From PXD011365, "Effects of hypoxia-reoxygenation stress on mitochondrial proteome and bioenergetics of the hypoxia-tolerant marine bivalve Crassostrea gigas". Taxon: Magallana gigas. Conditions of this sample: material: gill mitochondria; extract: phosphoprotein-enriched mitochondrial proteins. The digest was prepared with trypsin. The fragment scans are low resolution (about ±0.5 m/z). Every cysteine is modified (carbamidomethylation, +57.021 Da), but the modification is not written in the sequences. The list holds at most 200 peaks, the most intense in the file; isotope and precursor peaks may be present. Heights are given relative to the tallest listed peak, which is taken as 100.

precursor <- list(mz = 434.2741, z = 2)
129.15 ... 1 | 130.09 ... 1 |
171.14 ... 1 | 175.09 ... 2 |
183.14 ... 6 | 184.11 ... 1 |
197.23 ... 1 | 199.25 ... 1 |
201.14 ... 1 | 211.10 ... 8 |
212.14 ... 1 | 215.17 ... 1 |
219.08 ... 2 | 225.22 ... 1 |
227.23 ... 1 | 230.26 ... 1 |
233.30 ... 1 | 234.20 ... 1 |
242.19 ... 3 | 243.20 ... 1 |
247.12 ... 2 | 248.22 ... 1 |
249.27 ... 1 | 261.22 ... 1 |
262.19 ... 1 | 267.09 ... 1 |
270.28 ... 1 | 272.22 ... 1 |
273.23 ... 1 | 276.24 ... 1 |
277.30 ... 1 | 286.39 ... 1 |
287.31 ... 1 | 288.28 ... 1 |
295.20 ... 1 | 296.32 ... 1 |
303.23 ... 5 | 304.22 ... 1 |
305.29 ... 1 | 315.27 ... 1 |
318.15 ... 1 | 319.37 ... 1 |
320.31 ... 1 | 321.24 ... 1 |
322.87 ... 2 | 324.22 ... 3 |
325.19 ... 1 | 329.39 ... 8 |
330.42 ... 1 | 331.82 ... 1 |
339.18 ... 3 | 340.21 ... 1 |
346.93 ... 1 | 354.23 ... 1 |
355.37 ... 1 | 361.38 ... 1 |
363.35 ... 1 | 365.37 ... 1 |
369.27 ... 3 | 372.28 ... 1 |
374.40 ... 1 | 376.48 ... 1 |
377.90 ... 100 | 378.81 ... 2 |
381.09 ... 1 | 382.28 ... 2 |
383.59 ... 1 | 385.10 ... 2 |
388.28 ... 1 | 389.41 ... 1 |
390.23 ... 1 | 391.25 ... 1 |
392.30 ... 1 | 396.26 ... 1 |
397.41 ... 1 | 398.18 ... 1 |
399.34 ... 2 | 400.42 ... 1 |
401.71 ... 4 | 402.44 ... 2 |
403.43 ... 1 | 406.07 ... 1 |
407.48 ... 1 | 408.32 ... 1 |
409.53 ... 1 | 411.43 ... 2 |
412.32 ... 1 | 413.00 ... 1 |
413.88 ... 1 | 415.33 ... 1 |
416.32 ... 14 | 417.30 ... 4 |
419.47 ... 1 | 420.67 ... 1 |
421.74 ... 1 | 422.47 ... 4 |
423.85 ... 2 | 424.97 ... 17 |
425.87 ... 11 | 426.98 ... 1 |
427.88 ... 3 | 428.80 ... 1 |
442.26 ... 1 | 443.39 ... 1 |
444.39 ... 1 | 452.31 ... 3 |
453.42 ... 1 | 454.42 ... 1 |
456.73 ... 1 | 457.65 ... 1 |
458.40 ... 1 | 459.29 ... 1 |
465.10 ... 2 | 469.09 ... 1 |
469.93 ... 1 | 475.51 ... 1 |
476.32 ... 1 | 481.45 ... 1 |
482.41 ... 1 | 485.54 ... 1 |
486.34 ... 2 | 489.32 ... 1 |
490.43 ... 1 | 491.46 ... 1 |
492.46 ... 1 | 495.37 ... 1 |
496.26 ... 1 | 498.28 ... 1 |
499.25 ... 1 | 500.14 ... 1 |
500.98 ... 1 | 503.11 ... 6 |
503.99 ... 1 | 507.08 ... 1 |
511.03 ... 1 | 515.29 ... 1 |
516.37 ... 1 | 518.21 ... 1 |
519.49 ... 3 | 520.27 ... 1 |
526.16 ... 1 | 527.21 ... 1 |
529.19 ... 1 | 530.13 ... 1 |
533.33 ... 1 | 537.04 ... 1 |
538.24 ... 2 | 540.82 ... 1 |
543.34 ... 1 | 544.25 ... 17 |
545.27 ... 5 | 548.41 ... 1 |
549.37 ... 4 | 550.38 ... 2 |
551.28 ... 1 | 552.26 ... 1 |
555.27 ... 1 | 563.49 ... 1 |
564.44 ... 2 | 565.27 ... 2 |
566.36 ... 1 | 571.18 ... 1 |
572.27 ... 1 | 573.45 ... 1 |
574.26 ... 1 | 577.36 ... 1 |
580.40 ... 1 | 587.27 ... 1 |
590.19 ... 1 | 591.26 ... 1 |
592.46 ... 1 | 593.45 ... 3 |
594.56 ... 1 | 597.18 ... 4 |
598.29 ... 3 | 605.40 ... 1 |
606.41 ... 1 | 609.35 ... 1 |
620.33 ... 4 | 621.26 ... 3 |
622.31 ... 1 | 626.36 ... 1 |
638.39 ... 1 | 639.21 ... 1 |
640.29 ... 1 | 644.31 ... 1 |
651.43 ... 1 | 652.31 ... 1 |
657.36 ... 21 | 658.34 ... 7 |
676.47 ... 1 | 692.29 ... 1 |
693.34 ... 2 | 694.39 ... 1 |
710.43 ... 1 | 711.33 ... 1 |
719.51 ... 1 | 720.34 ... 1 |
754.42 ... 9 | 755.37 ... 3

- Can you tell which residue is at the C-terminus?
  Arginine, written R.

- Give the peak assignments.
  175.09 [y(1) +R], 303.23 [y(2) +Q], 416.32 [y(3) +L], 544.25 [y(4) +Q], 657.36 [y(5) +I], 329.39 [y(5)(2+)], 754.42 [y(6) +P], 377.90 [y(6)(2+)], 211.10 [b(2) +LP], 324.22 [b(3) +I], 452.31 [b(4) +Q], 565.27 [b(5) +L], 183.14 [a(2)], 424.97 [prec-H2O(2+)], 417.30 [y(3) isotope], 453.42 [b(4) isotope], 545.27 [y(4) isotope], 566.36 [b(5) isotope], 658.34 [y(5) isotope], 755.37 [y(6) isotope]

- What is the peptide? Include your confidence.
  LPIQLQR [99%]

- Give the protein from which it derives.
  Mechanosensory protein 2 (CGI_10014243, K1Q525), residues 173 to 179; it is shared, with other genes numbering 12.